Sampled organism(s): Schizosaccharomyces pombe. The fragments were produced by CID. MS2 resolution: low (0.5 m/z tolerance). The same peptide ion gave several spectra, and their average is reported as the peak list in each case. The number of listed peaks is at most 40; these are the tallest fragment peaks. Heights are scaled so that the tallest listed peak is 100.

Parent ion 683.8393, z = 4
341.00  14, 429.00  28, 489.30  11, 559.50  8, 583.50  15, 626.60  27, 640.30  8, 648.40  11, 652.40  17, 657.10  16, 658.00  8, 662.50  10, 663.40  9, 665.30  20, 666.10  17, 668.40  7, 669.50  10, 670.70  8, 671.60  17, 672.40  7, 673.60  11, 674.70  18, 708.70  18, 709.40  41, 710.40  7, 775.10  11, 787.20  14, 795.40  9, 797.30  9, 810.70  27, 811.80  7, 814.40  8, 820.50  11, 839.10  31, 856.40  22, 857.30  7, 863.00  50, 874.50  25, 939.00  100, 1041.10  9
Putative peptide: KFLGDFTVGHEGFLAGAEFGYDVQK
ID confidence: 99%
Alternative assignments: none close
Mods: none
Chemical formula: C128H182N30O37
Share of listed intensity explained: 60%
Taxon: Schizosaccharomyces pombe
Peak identities: 939.00 (b18^2); 863.00 (b24^3); 709.40 (y6); 839.10 (b16^2); 429.00 (y7^2); 626.60 (b18^3); 810.70 (b15^2); 874.50 (b17^2); 856.40 (y7); 652.40 (y5); 775.10 (b14^2); 489.30 (y4); 1041.10 (b20^2); 640.30 (y12-H2O^2); 857.30 (y7 M+1); 710.40 (y6 M+1)